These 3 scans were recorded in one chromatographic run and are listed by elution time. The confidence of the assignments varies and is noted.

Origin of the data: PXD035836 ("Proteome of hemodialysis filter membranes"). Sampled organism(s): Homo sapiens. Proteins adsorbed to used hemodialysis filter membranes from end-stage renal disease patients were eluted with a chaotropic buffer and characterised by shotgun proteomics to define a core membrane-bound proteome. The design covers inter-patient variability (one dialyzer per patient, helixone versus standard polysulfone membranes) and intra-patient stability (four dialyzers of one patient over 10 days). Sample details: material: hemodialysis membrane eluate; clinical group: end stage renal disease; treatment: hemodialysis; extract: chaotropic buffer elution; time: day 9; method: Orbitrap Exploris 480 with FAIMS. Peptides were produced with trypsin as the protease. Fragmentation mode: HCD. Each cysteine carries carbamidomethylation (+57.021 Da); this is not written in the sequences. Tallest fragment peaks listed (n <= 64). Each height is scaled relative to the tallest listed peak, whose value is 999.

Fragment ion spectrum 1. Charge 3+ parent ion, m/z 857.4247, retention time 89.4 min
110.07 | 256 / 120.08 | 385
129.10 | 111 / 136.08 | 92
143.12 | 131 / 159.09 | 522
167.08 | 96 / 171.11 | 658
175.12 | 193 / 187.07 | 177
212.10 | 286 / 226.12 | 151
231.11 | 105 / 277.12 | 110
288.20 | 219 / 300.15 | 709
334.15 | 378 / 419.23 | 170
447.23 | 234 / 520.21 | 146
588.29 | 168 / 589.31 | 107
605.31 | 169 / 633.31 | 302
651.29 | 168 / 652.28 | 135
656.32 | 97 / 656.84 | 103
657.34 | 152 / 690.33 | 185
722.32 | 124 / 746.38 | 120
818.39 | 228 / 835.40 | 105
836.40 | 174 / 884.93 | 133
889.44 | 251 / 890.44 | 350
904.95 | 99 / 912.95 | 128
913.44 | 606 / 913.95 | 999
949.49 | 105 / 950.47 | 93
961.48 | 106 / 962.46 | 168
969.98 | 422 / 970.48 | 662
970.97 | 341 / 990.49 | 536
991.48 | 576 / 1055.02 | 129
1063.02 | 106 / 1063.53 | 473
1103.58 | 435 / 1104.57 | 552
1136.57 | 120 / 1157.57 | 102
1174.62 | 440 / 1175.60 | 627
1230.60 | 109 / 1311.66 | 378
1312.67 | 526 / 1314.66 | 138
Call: LGEFWLGNDNIHALTAQGTS[Formyl]ELR (low) or LGEFWLGNDNIHALTAQGT[Formyl]SELR (very low)
Too few site-determining ions to place the modification firmly.
Organism: Homo sapiens | Measured neutral mass: 2569.252 Da
Fragment ions (first sequence):
110.07,immonium H
120.08,immonium F
143.12,a2
159.09,immonium W
171.11,b2
175.12,y1
288.20,y2
300.15,b3
447.23,b4
605.31,a5
633.31,b5
690.33,y6
746.38,b6
818.39,y7
889.44,y8
912.95,y17++
990.49,y9
991.48,y9 M+1
1103.58,y10
1157.57,y11-NH3
1174.62,y11
1311.66,y12
1312.67,y12 M+1

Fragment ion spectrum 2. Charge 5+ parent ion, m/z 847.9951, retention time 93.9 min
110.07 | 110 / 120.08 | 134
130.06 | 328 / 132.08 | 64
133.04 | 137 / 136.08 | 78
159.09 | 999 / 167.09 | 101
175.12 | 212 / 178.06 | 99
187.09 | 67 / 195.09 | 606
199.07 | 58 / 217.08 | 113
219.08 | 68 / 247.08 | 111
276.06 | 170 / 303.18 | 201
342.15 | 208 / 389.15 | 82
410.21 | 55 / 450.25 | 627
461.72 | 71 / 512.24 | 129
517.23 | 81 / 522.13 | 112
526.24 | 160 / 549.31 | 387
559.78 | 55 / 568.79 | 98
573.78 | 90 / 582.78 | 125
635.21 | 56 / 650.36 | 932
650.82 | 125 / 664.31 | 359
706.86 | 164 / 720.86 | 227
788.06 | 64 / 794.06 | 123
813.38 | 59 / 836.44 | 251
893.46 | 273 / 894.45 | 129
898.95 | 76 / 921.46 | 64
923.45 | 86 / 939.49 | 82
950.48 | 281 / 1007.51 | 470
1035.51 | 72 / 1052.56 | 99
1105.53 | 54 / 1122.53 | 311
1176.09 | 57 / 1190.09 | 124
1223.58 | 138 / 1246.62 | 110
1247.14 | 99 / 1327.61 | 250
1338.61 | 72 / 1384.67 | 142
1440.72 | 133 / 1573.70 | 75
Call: GHFLSGWHT[Formyl]IYLPDCRPLTVLCDMDTDGGGWTVFQR (low) or GHFLS[Formyl]GWHTIYLPDCRPLTVLCDMDTDGGGWTVFQR (low)
Too few site-determining ions to place the modification firmly.
Organism: Homo sapiens | Measured neutral mass: 4234.939 Da
Fragment ions (first sequence):
110.07,immonium H
120.08,immonium F
133.04,immonium C(cam)
136.08,immonium Y
159.09,immonium W
167.09,a2
175.12,y1
195.09,b2
199.07,int(DT-H2O)
217.08,int(DT)
219.08,int(DM-CO)
247.08,int(DM)
276.06,int(DC)
303.18,y2
342.15,b3
389.15,int(LCD)
410.21,y6-NH3++
450.25,y3
461.72,b8++
517.23,b9-H2O++
522.13,int(CDMD)
526.24,b9++
549.31,y4
573.78,b10-H2O++
582.78,b10++
650.36,y5
664.31,b11++
720.86,b12++
836.44,y6
893.46,y7
950.48,y8
1007.51,y9
1122.53,y10
1190.09,b20++
1223.58,y11
1327.61,b11
1338.61,y12
1440.72,b12

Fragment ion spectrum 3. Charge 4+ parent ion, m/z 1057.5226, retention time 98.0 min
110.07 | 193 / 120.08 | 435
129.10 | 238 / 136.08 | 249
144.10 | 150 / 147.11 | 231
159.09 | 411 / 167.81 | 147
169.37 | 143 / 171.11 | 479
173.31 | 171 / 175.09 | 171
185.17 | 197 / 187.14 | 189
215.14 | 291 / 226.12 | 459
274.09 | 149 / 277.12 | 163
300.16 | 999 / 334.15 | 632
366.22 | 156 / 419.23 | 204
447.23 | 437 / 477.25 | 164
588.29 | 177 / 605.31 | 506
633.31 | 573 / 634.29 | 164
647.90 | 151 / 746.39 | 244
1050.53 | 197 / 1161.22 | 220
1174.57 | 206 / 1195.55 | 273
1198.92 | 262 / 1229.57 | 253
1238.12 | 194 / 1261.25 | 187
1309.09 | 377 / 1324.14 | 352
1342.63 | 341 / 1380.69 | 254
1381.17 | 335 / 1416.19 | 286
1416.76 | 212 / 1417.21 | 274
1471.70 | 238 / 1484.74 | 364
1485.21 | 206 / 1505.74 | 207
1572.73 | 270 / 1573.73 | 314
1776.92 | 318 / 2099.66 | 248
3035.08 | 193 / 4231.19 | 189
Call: LGEFWLGNDNIHALTAQGTSELRVDLVDFEDN[Deamidated]YQFAK (low) or LGEFWLGNDNIHALTAQ[Deamidated]GTSELRVDLVDFEDNYQFAK (very low) or LGEFWLGNDNIHALTAQGTSELRVDLVDFEDNYQ[Deamidated]FAK (very low)
Too few site-determining ions to place the modification firmly.
Measured neutral mass: 4226.061 Da
Fragment ions (first sequence):
110.07,immonium H
120.08,immonium F
129.10,y1-H2O
136.08,immonium Y
147.11,y1
159.09,immonium W
171.11,b2
187.14,int(LT-CO)
215.14,int(LT)
277.12,int(EF)
300.16,b3
419.23,a4
447.23,b4
605.31,a5
633.31,b5
746.39,b6
1161.22,y31+++
1198.92,y32+++
1229.57,y21-NH3++
1324.14,y23++
1380.69,y24++
1416.19,y25++
1417.21,b26-H2O++
1471.70,y12-H2O
1484.74,y26++